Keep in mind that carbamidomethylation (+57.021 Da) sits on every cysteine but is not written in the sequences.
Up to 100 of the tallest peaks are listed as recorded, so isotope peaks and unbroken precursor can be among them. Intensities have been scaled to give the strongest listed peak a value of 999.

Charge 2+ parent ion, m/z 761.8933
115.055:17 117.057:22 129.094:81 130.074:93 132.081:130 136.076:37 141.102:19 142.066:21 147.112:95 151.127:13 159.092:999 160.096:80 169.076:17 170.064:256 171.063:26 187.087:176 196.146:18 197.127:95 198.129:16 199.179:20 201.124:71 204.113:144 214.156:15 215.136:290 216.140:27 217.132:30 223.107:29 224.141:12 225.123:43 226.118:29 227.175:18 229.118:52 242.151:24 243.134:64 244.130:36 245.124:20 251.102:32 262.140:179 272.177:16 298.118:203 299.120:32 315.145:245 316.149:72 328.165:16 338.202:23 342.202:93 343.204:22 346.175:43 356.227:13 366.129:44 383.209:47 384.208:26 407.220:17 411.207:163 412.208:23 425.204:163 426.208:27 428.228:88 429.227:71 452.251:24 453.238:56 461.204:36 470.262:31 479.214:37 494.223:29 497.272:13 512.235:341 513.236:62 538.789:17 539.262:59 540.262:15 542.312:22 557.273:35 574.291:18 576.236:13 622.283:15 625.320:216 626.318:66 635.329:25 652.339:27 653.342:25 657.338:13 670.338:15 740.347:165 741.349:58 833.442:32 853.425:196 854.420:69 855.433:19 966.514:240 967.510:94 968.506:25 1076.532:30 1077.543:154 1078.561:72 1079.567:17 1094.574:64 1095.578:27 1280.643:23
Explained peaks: y1+ +K at 147.112, y2+ +D at 262.140, y3+ +Y at 425.204, y4+ +S at 512.235, y5+ +I at 625.320, y6+ +D at 740.347, y7+ +L at 853.425, y8+ +L at 966.514, y9+ +Q at 1094.574, y10+ +W at 1280.643, b2+ +EL at 243.134, b4+ +WQ at 557.273, y2-H2O+ at 244.130, y4-H2O+ at 494.223, y9-NH3+ at 1077.543, y9-H2O++ at 538.789, b2-H2O+ at 225.123, b3-H2O+ at 411.207, b4-H2O+ at 539.262, b5-H2O+ at 652.339, LL-CO internal at 199.179, IS internal at 201.124, QL-CO internal at 214.156, SY-CO internal at 223.107, LL internal at 227.175, LD internal at 229.118, QL internal at 242.151, SY internal at 251.102, WQ internal at 315.145, DIS internal at 316.149, LLD internal at 342.202, SYD internal at 366.129, LWQ internal at 428.228, QLLD internal at 470.262, DISY internal at 479.214, Y immonium at 136.076, W immonium at 159.092, W immonium iso1 at 160.096, LLD internal iso1 at 343.204, b3-H2O+ iso1 at 412.208, y3+ iso1 at 426.208, y4+ iso1 at 513.236, b4-H2O+ iso1 at 540.262, y5+ iso1 at 626.318, y6+ iso1 at 741.349, y8+ iso1 at 967.510, y8+ iso2 at 968.506, y9+ iso1 at 1095.578
Leading candidate: ELWQLLDISYDK
Assignment confidence: very strong, 99%
Precursor mass error: +0.4 ppm | Explained intensity: 65% | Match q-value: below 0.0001 | Protein match: Methionine--tRNA ligase (metG, P67580)

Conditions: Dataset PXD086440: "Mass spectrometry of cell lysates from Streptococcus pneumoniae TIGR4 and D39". Species in the dataset: Streptococcus pneumoniae TIGR4 and Streptococcus pneumoniae D39. Filtered lysates separated on Superdex 75 SEC; fractions 4-5 concentrated (10 kDa cutoff), run on 12% SDS-PAGE, Coomassie-stained bands excised and trypsin-digested; LC-MS/MS on Q Exactive HF. The sample: strain: TIGR4; genotype: wild type; material: cell lysate; extract: size-exclusion fractions 4-5, >10 kDa, SDS-PAGE band. Protease: trypsin. Instrument: Q Exactive HF.